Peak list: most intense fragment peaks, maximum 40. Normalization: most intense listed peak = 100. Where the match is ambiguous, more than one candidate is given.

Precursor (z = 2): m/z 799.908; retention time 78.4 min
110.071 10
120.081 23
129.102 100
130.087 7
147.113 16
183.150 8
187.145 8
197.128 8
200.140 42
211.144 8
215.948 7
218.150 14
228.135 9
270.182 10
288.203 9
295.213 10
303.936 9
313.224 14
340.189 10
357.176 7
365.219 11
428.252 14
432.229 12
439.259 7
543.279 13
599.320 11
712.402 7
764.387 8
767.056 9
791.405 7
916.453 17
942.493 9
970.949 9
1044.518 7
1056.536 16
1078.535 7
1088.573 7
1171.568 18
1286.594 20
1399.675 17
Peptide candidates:
1. AKLDN[Deamidated]NTELSFFAK | 0.99
Mods: deamidation on N5
Calculated mass: 1597.7988 Da
Share of listed intensity explained: 67%
Taxon: Mus musculus
Explained peaks: {"120.081": "Imm-F", "129.102": "y1-H2O", "130.087": "y1-NH3", "147.113": "y1", "200.140": "b2", "218.150": "y2", "295.213": "b3-H2O", "313.224": "b3", "365.219": "y3", "428.252": "b4", "543.279": "b5", "599.320": "y5", "712.402": "y6", "764.387": "y13 2+", "942.493": "y8", "1056.536": "y9", "1171.568": "y10", "1286.594": "y11", "1399.675": "y12"}

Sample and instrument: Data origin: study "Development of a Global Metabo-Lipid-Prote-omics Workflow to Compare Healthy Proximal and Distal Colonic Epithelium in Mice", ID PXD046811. organism=Mus musculus. Proteolysis was carried out with trypsin. For these measurements the instrument was Q Exactive HF-X and fragmentation was done by HCD.